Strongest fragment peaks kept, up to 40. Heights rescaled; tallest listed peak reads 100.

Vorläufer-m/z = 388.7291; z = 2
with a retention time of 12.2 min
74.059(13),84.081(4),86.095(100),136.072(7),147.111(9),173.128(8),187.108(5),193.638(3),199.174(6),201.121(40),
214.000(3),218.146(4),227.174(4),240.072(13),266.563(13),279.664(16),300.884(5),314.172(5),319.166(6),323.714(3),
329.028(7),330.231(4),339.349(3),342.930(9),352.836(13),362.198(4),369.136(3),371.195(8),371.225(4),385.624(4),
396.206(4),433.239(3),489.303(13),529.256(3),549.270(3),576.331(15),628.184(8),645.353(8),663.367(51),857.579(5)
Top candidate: ISSLTQK
Estimated probability: 90%
Also possible: -
Elemental formula: C33H61N9O12
Theoretical neutral mass: 775.4440 Da
Cleavages seen: 4 of 6
Protein: Glucosidase 2 subunit beta (L484_005066, W9RVQ3)
Location: 493-499
Order not fixed by the main ion series: L4-Q6
Matched peaks: y1+ at 147.111, y4+ at 489.303, y5+ at 576.331, y6+ at 663.367, b2+ at 201.121, y5-H2O++ at 279.664, y6-H2O+ at 645.353, a2+ at 173.128, immonium T at 74.059, immonium K-NH3 at 84.081, immonium L/I at 86.095

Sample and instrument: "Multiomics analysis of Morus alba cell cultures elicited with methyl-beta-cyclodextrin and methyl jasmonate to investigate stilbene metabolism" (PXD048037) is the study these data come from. Origin (species): Morus alba. Sample details: material: suspension culture cells; extract: total protein, phenol extraction, tryptic digest; treatment: control (unelicited); time: 72 h. The proteins underwent trypsin digestion. Peptides were fragmented with CID and the spectra were recorded on 6550 iFunnel Q-TOF LC/MS.